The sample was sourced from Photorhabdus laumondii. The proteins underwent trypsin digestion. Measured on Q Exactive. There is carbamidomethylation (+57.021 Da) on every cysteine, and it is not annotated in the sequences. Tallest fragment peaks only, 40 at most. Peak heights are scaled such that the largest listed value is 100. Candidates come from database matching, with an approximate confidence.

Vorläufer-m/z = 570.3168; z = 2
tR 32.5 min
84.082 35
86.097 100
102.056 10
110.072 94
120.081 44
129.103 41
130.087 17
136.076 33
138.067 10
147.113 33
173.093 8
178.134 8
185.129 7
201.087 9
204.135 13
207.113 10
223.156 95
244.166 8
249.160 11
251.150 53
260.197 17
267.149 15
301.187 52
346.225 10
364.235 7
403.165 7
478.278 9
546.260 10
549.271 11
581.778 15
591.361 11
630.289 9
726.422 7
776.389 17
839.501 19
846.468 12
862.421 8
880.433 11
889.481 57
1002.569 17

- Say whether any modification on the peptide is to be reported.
  Nope.

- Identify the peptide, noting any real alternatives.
  HIINICELK (confident, 99%)

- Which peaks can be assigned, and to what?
  imm(K-NH3): 84.082
imm(L/I): 86.097
imm(E): 102.056
imm(H): 110.072
y1-H2O: 129.103
y1-NH3: 130.087
y1: 147.113
a2: 223.156
b2: 251.150
y2: 260.197
b3-H2O: 346.225
b3: 364.235
int. ICE: 403.165
b4: 478.278
y4: 549.271
b5: 591.361
b7-H2O: 862.421
b7: 880.433
y7: 889.481
y8: 1002.569

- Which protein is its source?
  Imidazole glycerol phosphate synthase subunit HisF (hisF, Q7N6I5), residues 237 to 245.